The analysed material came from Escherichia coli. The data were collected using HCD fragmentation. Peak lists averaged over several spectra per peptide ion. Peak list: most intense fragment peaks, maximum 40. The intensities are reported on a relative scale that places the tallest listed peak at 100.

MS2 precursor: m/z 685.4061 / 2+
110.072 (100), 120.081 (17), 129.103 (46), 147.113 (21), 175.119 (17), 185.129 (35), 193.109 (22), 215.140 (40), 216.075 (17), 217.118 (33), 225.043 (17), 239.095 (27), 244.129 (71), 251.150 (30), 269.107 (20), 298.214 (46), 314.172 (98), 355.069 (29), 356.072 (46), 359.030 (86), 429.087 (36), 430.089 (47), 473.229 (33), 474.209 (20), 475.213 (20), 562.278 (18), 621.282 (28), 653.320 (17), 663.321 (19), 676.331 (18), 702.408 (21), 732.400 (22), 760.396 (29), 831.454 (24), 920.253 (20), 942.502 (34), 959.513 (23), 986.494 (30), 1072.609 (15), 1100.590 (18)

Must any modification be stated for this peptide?
No, none.

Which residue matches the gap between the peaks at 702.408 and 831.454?
Peak-to-peak difference 129.046; matches glutamate (E), residue mass 129.043.

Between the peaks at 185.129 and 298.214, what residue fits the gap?
A residue mass of 113.084, that of leucine or isoleucine (L/I), matches the observed gap of 113.085.

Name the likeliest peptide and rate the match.
LALIQEGEIQKK
Match confidence: 99%

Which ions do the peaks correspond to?
  129.103 y1-H2O
  147.113 y1
  185.129 b2
  298.214 b3
  702.408 y6
  831.454 y7
  942.502 y8-NH3
  959.513 y8
  1072.609 y9

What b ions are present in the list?
b2 and b3.

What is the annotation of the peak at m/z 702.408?
The ion y6 gives the peak at m/z 702.408; it corresponds to the last 6 residues (GEIQKK), charge 1+.

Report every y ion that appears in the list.
y1, y6, y7, y8 and y9.